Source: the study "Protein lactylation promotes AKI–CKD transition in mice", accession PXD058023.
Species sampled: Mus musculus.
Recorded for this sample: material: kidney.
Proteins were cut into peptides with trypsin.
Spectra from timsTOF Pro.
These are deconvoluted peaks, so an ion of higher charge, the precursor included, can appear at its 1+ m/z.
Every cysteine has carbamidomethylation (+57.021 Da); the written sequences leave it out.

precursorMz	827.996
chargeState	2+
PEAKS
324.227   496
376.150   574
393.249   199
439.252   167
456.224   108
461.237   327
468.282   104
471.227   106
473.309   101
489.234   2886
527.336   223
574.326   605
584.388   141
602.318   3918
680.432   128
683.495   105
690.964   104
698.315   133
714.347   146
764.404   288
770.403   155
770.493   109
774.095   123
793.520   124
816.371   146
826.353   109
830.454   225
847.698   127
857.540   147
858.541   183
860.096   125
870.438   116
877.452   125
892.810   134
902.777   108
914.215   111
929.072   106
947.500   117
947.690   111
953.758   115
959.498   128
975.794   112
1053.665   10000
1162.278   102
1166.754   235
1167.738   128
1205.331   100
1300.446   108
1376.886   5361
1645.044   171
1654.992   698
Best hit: DYPLIPVGK[hydroxyisobutyryl]LVLNK
How sure: fair
Could also be: DYPLIPVGKLVLNK[hydroxyisobutyryl] - speculative
The fragments leave the site open.
From protein: Catalase (Cat, P24270)
Identified fragments, assuming the first: 1053.665 [y9] | 1376.886 [y12] | 602.318 [b5] | 489.234 [b4] | 574.326 [a5] | 376.150 [b3] | 324.227 [internal PLI] | 461.237 [a4] | 1166.754 [y10] | 527.336 [y9++] | 857.540 [y7] | 680.432 [y12-NH3++] | 471.227 [b4-H2O] | 468.282 [internal PVGK[hydroxyisobutyryl]] | 473.309 [y4]